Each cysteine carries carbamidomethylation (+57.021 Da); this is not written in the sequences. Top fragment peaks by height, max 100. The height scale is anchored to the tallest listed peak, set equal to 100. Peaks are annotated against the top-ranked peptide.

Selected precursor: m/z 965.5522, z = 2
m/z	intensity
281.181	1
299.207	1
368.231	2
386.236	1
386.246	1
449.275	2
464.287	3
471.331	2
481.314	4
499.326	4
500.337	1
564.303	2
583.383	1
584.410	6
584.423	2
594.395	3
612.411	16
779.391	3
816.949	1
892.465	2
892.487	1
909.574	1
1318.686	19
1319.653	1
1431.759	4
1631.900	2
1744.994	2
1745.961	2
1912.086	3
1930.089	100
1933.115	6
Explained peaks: y4 449.275 | y5 +D 564.303 | y7 +SQ 779.391 | y8 +L 892.465 | y12 1318.686 | y13 +L 1431.759 | y15 +SI 1631.900 | y16 +I 1744.994 | b3 +GKI 299.207 | b4 +S 386.236 | b5 +I 499.326 | b6 +L 612.411 | b9 +PSL 909.574 | b17²⁺ 892.487 | b4-H2O 368.231 | b5-H2O 481.314 | b6-H2O 594.395 | a5 471.331 | a6 584.410 | parent 1930.089
Proposed sequence: GKISILPSLQ(+0.98)LSQDSSKK [0.98]
Formula: C84H148N22O29 | Monoisotopic mass: 1929.0783 Da | Precursor error: +6.0 ppm | Cleavages seen: 11 of 17

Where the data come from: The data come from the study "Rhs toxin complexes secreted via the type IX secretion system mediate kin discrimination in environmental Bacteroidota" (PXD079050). In terms of species, the sample is from Chryseobacterium nematophagum. Recorded for this sample: material: culture supernatant (secreted proteins); genotype: wild type; time: overnight culture; extract: TCA precipitation. The proteins were cleaved with trypsin. Instrument | timsTOF HT.